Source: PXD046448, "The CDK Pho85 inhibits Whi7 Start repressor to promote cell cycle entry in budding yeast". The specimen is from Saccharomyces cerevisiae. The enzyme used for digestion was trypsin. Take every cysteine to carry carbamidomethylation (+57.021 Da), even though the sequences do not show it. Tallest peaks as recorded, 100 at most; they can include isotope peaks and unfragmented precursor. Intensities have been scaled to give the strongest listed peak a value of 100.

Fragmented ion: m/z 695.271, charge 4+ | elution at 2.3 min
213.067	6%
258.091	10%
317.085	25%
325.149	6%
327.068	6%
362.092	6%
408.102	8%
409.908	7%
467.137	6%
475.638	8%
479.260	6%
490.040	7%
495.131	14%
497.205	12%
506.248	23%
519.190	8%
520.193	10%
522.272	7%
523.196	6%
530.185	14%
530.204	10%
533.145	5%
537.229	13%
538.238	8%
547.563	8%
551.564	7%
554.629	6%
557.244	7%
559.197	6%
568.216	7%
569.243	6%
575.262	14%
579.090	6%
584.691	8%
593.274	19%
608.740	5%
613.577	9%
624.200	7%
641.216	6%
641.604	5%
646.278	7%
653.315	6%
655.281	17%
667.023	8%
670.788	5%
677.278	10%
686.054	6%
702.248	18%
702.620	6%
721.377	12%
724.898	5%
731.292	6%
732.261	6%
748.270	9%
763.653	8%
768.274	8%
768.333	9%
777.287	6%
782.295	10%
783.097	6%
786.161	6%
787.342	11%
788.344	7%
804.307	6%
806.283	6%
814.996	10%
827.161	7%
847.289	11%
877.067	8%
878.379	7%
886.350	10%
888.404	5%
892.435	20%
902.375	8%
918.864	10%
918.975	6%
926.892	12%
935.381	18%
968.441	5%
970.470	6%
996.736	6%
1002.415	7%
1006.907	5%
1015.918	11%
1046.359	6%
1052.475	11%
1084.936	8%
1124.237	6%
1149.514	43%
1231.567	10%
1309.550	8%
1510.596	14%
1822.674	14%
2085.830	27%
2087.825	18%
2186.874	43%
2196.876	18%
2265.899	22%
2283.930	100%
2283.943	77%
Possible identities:
1. SCSCPTGCNSDDKCPCGNKSEETK - fairly confident, 90%
Modifications: only the fixed ones; Elemental formula: C103H168N34O46S5; Monoisotopic mass: 2777.0456 Da; Bonds covered: 10 of 23; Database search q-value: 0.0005; Protein's organism: Saccharomyces cerevisiae; Observed mass: 2777.055 Da
What each peak is: 506.248 [y4], 593.274 [y5], 721.377 [y6], 892.435 [y8], 1052.475 [y9], 1149.514 [y10], 575.262 [y10^2+], 1309.550 [y11], 655.281 [y11^2+], 2085.830 [y18], 2186.874 [y19], 2283.930 [y20], 495.131 [b4], 646.278 [y11-H2O^2+], 768.333 [y13-NH3^2+], 1084.936 [y19-H2O^2+], 2265.899 [y20-H2O], 467.137 [a4], 408.102 [int(CSC)], 519.190 [int(DDKC)], 530.204 [int(PTGCN)]